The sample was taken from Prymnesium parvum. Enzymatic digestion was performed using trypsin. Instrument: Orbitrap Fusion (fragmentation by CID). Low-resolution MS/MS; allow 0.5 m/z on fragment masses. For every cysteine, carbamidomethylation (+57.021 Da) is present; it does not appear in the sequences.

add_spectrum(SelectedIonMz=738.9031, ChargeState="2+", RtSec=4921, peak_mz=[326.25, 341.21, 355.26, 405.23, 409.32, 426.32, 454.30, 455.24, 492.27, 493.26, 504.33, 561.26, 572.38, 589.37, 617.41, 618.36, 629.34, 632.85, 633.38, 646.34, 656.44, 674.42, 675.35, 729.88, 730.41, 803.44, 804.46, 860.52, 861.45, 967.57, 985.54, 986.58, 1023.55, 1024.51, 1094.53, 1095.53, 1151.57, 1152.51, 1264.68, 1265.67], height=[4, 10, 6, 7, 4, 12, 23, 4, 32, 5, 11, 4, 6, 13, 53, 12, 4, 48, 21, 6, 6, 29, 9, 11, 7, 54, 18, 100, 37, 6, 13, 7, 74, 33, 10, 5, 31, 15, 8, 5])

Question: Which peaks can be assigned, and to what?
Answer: {"326.25": "b3", "355.26": "a4", "405.23": "y3", "426.32": "a5", "454.30": "b5", "455.24": "b5 13C", "492.27": "y4", "493.26": "y4 13C", "589.37": "a6", "617.41": "b6", "618.36": "b6 13C", "632.85": "y12²⁺", "646.34": "a7", "656.44": "b7-H2O", "674.42": "b7", "675.35": "b7 13C", "729.88": "prec-H2O²⁺", "803.44": "y7", "804.46": "y7 13C", "860.52": "y8", "861.45": "y8 13C", "967.57": "b10-H2O", "985.54": "b10", "986.58": "b10 13C", "1023.55": "y9", "1024.51": "y9 13C", "1094.53": "y10", "1095.53": "y10 13C", "1151.57": "y11", "1152.51": "y11 13C", "1264.68": "y12", "1265.67": "y12 13C"}

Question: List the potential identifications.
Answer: VLLGAYGPTISTER (0.99)